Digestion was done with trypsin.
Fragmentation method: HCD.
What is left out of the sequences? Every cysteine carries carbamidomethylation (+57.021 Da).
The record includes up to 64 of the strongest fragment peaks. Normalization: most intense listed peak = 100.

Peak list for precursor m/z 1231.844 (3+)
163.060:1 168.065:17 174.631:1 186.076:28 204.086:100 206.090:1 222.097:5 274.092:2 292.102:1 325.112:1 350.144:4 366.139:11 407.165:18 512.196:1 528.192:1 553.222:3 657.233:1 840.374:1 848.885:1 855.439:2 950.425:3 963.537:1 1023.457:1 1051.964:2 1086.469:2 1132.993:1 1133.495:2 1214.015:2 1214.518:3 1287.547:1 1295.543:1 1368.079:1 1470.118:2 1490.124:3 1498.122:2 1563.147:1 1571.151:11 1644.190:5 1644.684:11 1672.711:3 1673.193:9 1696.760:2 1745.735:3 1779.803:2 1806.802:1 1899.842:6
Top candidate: no confident match
Precursor neutral mass: 3692.510 Da